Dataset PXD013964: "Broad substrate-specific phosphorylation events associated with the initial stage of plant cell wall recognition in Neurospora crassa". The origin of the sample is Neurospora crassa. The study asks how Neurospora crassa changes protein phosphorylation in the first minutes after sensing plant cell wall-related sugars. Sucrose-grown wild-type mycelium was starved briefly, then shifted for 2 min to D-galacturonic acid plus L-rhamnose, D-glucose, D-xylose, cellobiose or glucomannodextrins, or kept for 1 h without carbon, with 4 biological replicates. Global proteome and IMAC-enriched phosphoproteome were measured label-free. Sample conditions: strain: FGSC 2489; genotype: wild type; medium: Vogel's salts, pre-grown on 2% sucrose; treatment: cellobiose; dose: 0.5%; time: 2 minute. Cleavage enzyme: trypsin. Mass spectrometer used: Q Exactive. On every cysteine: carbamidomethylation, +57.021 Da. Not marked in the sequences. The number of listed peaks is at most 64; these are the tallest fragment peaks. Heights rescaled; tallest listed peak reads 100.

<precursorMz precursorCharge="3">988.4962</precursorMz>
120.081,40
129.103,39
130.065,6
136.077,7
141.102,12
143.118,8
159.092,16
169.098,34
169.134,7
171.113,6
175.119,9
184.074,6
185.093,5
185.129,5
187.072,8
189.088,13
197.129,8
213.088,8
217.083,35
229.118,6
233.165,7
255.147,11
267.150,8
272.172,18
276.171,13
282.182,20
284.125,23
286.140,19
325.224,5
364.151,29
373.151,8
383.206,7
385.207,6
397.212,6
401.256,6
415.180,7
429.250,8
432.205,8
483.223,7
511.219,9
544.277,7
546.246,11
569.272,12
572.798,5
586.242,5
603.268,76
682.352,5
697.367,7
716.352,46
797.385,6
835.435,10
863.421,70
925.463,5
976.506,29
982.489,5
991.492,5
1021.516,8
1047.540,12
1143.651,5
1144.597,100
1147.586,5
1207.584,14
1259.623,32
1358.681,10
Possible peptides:
1. SEFFKPVWGEIDGLVDPALFIGNCPR | 99%
Formula: C138H203N33O38S
Monoisotopic mass: 2962.4688 Da
Share of listed intensity explained: 88%
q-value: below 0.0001
Taxon: Neurospora crassa
Neutral mass: 2962.467 Da
Residues the ladder does not order: S1-E2, K5-V7, G9-E10, I11-L14
What each peak is:
120.081,40 = F immonium
129.103,39 = ?
130.065,6 = ?
136.077,7 = ?
141.102,12 = PA-CO internal
143.118,8 = GL-CO internal
159.092,16 = W immonium
169.098,34 = PA internal
169.134,7 = PV-CO internal
171.113,6 = GL internal
175.119,9 = y1
184.074,6 = ?
185.093,5 = DP-CO internal
185.129,5 = AL internal
187.072,8 = GE internal
189.088,13 = a2
197.129,8 = PV internal
213.088,8 = DP internal
217.083,35 = b2
229.118,6 = ID internal
233.165,7 = ?
255.147,11 = y2-NH3
267.150,8 = ?
272.172,18 = y2
276.171,13 = FK internal
282.182,20 = PAL internal
284.125,23 = DPA internal
286.140,19 = IDG internal
325.224,5 = KPV internal
364.151,29 = b3
373.151,8 = WGE internal
383.206,7 = PVW internal
385.207,6 = DGLV internal
397.212,6 = DPAL internal
401.256,6 = ?
415.180,7 = y3-NH3
429.250,8 = PALF internal
432.205,8 = y3
483.223,7 = a4
511.219,9 = b4
544.277,7 = ?
546.246,11 = y4
569.272,12 = PVWGE internal
572.798,5 = y10(2+)
586.242,5 = y5-NH3
603.268,76 = y5
682.352,5 = ?
697.367,7 = ?
716.352,46 = y6
797.385,6 = ?
835.435,10 = b7
863.421,70 = y7
925.463,5 = ?
976.506,29 = y8
982.489,5 = prec-H2O(3+)
991.492,5 = ?
1021.516,8 = b8
1047.540,12 = y9
1143.651,5 = ?
1144.597,100 = y10
1147.586,5 = ?
1207.584,14 = b10
1259.623,32 = y11
1358.681,10 = y12